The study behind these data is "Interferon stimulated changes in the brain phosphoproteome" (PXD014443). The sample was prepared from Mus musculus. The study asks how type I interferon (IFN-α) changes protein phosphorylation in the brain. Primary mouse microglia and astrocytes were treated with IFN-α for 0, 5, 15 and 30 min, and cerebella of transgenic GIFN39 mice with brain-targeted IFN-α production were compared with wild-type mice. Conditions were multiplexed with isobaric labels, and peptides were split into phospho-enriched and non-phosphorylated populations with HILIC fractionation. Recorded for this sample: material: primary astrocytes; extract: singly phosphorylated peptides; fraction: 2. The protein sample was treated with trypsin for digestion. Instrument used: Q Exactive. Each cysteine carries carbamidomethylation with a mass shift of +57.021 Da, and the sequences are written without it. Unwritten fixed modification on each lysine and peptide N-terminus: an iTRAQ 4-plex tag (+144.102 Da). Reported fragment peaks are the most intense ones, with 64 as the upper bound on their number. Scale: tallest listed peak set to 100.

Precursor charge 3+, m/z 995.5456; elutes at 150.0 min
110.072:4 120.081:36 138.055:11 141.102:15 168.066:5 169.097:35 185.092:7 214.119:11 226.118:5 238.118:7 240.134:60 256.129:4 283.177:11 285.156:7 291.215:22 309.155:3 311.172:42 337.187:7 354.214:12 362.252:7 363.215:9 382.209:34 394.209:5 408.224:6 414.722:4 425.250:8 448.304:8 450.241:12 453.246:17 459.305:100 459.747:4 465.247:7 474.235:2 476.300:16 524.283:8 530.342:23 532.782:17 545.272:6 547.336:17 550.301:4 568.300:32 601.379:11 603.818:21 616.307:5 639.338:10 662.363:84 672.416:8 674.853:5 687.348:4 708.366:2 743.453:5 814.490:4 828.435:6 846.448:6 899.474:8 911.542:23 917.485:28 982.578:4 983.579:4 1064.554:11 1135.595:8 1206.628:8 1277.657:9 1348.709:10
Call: AFLADPSAFAAAAPAAAATTAAPAAAAAPAK
Est. probability: 0.99
Not ruled out: none close
Modifications: only the fixed ones | Chemical formula: C130[13C]6H214N34[15N]2O39 | Calculated mass: 2983.6011 Da | Share of listed intensity explained: 77% | Bonds covered: 21 of 30 | Species: Mus musculus | Measured neutral mass: 2983.615 Da | Order not fixed by the main ion series: A1-F2, P6-S7, P14-A21
Ions assigned: 120.081 immonium F, 141.102 AP-CO internal, 169.097 AP internal, 185.092 PS internal, 214.119 AAA internal, 238.118 PSA-H2O internal, 240.134 AAP internal, 256.129 PSA internal, 285.156 AAAA internal, 291.215 y1, 311.172 AAAP internal, 362.252 y2, 363.215 b2, 382.209 PAAAA internal, 448.304 a3, 453.246 PAAAAA internal, 459.305 y3, 474.235 PSAFA internal, 476.300 b3, 530.342 y4, 545.272 PSAFAA internal, 547.336 b4, 601.379 y5, 662.363 b5, 672.416 y6, 743.453 y7, 814.490 y8, 828.435 b7-H2O, 846.448 b7, 899.474 b8-H2O, 911.542 y9, 917.485 b8, 982.578 y10, 983.579 y10 isotope, 1064.554 b9, 1135.595 b10, 1206.628 b11, 1277.657 b12, 1348.709 b13